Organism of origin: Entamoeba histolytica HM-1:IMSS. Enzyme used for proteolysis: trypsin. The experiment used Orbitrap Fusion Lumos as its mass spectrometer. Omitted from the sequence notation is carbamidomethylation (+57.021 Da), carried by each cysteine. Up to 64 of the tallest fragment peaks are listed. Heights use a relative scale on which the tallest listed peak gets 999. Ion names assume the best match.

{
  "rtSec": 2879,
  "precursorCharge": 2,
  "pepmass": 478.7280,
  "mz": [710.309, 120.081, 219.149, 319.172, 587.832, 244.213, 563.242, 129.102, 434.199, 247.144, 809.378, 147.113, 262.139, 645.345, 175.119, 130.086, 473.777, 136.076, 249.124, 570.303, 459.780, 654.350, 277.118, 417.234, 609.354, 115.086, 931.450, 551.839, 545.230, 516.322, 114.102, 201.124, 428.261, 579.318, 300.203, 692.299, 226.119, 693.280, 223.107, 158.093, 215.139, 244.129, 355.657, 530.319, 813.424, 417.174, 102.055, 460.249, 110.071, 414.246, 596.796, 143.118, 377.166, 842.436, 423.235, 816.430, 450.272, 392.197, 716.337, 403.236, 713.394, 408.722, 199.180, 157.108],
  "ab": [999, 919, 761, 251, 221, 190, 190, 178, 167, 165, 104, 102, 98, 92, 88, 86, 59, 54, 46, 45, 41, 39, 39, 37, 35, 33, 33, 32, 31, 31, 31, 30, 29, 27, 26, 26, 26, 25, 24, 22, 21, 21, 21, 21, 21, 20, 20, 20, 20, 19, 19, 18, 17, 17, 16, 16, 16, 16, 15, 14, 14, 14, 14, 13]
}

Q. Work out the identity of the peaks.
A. y(1) = 175.119 | y(3) = 319.172 | y(4) = 434.199 | y(5) = 563.242 | y(6) = 710.309 | y(6)^2+ = 355.657 | y(7) = 809.378 | b(2) = 247.144 | y(1)-H2O = 157.108 | y(1)-NH3 = 158.093 | y(4)-NH3 = 417.174 | y(5)-H2O = 545.230 | y(6)-H2O = 692.299 | y(6)-NH3 = 693.280 | a(2) = 219.149 | int FE-CO = 249.124 | int FE = 277.118 | immonium E = 102.055 | immonium F = 120.081

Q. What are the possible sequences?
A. FVFEDGSR [0.99]